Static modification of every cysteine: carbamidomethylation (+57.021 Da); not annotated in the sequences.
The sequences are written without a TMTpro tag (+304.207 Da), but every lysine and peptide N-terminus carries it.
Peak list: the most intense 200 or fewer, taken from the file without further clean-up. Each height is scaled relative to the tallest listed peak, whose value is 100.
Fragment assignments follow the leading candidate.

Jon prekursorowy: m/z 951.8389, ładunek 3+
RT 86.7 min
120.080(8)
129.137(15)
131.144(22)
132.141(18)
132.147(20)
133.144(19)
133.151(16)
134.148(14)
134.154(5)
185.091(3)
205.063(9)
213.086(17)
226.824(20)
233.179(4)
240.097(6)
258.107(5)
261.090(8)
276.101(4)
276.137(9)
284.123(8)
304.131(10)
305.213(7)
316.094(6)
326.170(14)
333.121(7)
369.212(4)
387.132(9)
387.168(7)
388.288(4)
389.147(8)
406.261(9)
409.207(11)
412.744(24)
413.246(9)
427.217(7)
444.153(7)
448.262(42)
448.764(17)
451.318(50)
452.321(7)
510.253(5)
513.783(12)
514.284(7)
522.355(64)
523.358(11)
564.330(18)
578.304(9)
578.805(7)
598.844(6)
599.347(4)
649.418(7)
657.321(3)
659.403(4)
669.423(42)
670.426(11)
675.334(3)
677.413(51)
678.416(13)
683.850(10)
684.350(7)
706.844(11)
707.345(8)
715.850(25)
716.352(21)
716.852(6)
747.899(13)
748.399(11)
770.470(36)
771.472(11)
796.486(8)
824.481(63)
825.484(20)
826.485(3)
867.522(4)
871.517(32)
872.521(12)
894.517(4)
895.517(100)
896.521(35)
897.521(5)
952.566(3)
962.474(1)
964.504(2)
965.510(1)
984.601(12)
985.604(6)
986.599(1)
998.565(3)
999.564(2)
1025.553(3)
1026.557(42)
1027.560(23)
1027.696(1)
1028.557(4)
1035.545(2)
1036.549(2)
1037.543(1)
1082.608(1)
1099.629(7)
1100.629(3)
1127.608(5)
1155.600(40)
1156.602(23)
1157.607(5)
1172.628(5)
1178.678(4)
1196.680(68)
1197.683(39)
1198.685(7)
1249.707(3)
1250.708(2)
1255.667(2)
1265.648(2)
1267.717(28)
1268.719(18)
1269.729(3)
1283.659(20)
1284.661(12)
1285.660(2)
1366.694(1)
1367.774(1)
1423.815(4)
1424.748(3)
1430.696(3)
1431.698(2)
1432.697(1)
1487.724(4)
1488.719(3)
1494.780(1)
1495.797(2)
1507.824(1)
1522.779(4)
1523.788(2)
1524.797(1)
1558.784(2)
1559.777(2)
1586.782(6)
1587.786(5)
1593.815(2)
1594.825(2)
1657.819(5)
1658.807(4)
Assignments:
451.32 y1
522.36 y2
669.42 y3
770.47 y4
871.52 y5
984.60 y6
1099.63 y7
1196.68 y8
598.84 y8++
1267.72 y9
1423.82 y11
406.26 b1
564.33 b3
677.41 b4
824.48 b5
895.52 b6
1026.56 b7
1155.60 b8
1283.66 b9
1430.70 b10
1487.72 b11
1586.78 b12
1657.82 b13
1082.61 y7-NH3
1178.68 y8-H2O
1249.71 y9-H2O
659.40 b4-H2O
1265.65 b9-H2O
1366.69 b10-CH4SO
1522.78 b12-CH4SO
1593.82 b13-CH4SO
649.42 a4
796.49 a5
867.52 a6
998.57 a7
1127.61 a8
1255.67 a9
1558.78 a12
185.09 PD-CO internal
205.06 M[Oxidation]G internal
213.09 PD internal
240.10 EQ-H2O internal
258.11 EQ internal
261.09 ME internal
276.10 QM[Oxidation] internal
284.12 APD internal
304.13 M[Oxidation]GV internal
326.17 PDL internal
333.12 QM[Oxidation]G internal
389.15 MEQ internal
427.22 PDLT internal
675.33 PDLTTF internal
120.08 Imm-F
305.21 cleaved tag
129.14 reporter ion
131.14 reporter ion
132.14 reporter ion
132.15 reporter ion
133.14 reporter ion
133.15 reporter ion
134.15 reporter ion
134.15 reporter ion
452.32 y1 isotope
523.36 y2 isotope
599.35 y8++ isotope
670.43 y3 isotope
678.42 b4 isotope
771.47 y4 isotope
825.48 b5 isotope
826.49 b5 2nd isotope
872.52 y5 isotope
896.52 b6 isotope
897.52 b6 2nd isotope
985.60 y6 isotope
986.60 y6 2nd isotope
999.56 a7 isotope
1027.56 b7 isotope
1028.56 b7 2nd isotope
1100.63 y7 isotope
1156.60 b8 isotope
1157.61 b8 2nd isotope
1197.68 y8 isotope
1198.69 y8 2nd isotope
1250.71 y9-H2O isotope
1268.72 y9 isotope
1269.73 y9 2nd isotope
1284.66 b9 isotope
1285.66 b9 2nd isotope
1431.70 b10 isotope
1432.70 b10 2nd isotope
1488.72 b11 isotope
1523.79 b12-CH4SO isotope
1524.80 b12-CH4SO 2nd isotope
1559.78 a12 isotope
1587.79 b12 isotope
1594.83 b13-CH4SO isotope
Rank 1: TGTLFAMEQM[Oxidation]GVAPDLTTFAK (confident)
Molecular formula: C115[13C]14H207N25[15N]4O38S2
Theoretical neutral mass: 2852.4949 Da
Error: -0.0 ppm
Explained intensity: 78%
Backbone bonds with an ion: 19 of 20
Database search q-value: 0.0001
Residues the ladder does not order: G2-T3

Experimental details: Digest: trypsin. Run on Orbitrap Fusion Lumos.